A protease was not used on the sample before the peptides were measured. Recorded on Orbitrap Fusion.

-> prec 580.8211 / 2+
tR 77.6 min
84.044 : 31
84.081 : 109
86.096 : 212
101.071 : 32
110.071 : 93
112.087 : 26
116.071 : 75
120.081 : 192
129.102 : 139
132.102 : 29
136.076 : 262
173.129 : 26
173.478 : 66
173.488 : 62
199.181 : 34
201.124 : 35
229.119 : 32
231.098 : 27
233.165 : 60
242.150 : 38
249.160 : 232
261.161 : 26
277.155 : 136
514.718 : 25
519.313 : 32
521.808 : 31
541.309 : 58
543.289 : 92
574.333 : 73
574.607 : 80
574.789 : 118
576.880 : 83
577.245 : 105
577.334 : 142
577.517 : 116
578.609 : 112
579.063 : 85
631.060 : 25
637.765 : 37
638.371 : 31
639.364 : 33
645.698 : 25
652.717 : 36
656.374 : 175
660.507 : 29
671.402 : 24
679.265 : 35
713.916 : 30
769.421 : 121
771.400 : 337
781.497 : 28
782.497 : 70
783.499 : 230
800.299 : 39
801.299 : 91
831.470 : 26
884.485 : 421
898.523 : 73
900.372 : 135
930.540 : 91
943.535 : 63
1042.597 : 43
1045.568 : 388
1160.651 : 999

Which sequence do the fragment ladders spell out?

Precursor record: m/z 580.8211 | charge 2+ | neutral mass 1159.628 Da.

y series read C-terminus first; origin at water plus a proton (19.018):
y1 116.071: +97.053 = P
y2 231.098: +115.027 = D
y(n) 543.289: +312.191 = tentatively R + R
y(n) 656.374: +113.085 = L/I
y(n) 771.400: +115.026 = D
y(n) 884.485: +113.085 = L/I
The last y ion falls 276.15 short of MH+, which corresponds to a gap, perhaps L/I + Y

b-ion series, N-terminus onward, starting at 1.007 (a proton):
b2 277.155: +276.148 = a gap, perhaps L/I + Y
b(n) 831.470: +554.315 = a stretch that the mass alone does not identify
b(n) 930.540: +99.070 = V
b(n) 1045.568: +115.028 = D
What remains between the final b ion and the whole peptide (MH+, less water)? 97.06 = P

The complement of y 543.289 lies 213.12 from b 831.470: a gap, perhaps G + R, or N + V

That gives [276.148 Da]LDL[213.12 Da]VDP; these steps do not settle the rest. Mass does not tell L from I, so L stands for either.

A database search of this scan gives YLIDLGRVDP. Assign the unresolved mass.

Gap 276.148 -> YL (276.147)
Gap 213.12 -> GR (213.123)
Peptide mass: 1159.624 Da (calculated).

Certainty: 0.99
Assignments: imm L/I 86.096, imm R-NH3 112.087, y1 116.071, imm Y 136.076, y2 231.098, a2 249.160, b2 277.155, y5 543.289, y6 656.374, y7 771.400, b7 831.470, y8 884.485, b8 930.540, b9 1045.568